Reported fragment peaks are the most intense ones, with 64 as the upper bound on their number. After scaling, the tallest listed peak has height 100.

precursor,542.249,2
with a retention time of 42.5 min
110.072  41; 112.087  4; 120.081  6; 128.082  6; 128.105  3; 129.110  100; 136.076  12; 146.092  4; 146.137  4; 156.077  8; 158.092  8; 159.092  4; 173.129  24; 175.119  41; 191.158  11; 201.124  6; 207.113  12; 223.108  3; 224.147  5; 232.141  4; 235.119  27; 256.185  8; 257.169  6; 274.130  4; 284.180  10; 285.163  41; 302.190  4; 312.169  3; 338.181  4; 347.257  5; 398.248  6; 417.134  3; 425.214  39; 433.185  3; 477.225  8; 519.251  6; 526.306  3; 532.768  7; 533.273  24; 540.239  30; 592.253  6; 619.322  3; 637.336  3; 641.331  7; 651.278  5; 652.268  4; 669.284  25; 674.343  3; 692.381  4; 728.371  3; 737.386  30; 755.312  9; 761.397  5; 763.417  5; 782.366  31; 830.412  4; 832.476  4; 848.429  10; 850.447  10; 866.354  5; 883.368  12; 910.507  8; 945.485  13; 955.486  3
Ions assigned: y(1) +R = 175.119; y(2) +G = 232.141; y(4) +NM = 477.225; y(5) +D = 592.253; y(6) +Y = 755.312; y(7) +Q = 883.368; b(2) +TV = 201.124; y(1)-17 = 158.092; y(7)-17 = 866.354; y(7)-18^2+ = 433.185; a(2) = 173.129; Imm-R-17 = 112.087; Imm-Y = 136.076
Putative peptide: TVQYDNMGR
Certainty: almost certain, 99%
Other possibilities: n/a
PTMs: none
Molecular formula: C44H70N14O16S
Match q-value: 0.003
Organism: Homo sapiens
Neutral mass: 1082.483 Da
Specificity: one end was not made by the enzyme
Residues the ladder does not order: T1-V2, N6-M7

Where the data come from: The sample was sourced from Homo sapiens. Experimental condition: material: brain tissue, entorhinal cortex; clinical group: Alzheimer's disease (Braak stage III-IV); extract: NAS-d3 chemical acetylation, unenriched peptides (global proteome and acetylome). Proteins were cut into peptides with trypsin. Acquisition: HCD on Q Exactive HF.